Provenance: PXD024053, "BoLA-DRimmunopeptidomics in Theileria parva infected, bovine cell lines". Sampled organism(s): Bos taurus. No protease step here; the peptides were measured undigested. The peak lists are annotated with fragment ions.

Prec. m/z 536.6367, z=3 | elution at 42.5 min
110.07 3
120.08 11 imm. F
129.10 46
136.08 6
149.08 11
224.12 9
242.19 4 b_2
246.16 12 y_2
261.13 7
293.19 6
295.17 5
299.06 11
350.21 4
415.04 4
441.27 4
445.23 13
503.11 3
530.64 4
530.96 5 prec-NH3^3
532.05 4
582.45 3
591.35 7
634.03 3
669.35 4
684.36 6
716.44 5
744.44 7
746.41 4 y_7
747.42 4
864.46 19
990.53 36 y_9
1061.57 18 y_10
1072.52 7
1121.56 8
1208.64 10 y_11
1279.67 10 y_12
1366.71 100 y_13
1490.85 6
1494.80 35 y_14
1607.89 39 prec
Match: IKSAFAPFGKISDAR
Reliability: 99%
Could also be: -
Calculated monoisotopic mass: 1606.8831 Da
Explained intensity: 56%
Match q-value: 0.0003
Source protein: Nucleolysin TIAR (TIAL1, F2Z4H8)
Stretches of unproven order: P7-F8, G9-D13, A14-R15